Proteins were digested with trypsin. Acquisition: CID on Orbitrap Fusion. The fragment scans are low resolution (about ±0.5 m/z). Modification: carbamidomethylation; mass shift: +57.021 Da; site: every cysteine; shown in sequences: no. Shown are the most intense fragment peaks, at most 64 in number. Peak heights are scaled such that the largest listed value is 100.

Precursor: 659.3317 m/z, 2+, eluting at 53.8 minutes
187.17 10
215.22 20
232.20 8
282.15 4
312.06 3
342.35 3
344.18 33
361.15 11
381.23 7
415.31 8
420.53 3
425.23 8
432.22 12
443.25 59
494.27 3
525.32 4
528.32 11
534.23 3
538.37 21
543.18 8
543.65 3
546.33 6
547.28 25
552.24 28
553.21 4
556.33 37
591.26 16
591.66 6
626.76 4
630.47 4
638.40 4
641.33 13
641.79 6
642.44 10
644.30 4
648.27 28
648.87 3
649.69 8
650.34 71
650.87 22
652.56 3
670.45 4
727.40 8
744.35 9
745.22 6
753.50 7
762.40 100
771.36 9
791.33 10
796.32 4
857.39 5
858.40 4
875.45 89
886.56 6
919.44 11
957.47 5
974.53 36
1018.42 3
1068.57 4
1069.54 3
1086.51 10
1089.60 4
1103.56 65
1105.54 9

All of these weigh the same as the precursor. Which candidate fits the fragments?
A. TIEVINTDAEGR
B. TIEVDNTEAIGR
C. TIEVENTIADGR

The answer is A. Compare the matched b and y ions: 20 for A, 9 for B and 9 for C.

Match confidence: 0.99
Assigned peaks:
* 187.17 = a2
* 215.22 = b2
* 232.20 = y2
* 344.18 = b3
* 361.15 = y3
* 415.31 = a4
* 425.23 = b4-18
* 432.22 = y4
* 443.25 = b4
* 528.32 = a5
* 538.37 = b5-18
* 547.28 = y5
* 552.24 = y10^2+
* 556.33 = b5
* 648.27 = y6
* 650.34 = prec-18^2+
* 670.45 = b6
* 744.35 = y7-18
* 753.50 = b7-18
* 762.40 = y7
* 771.36 = b7
* 857.39 = y8-18
* 875.45 = y8
* 886.56 = b8
* 974.53 = y9
* 1068.57 = b10-18
* 1086.51 = b10
* 1103.56 = y10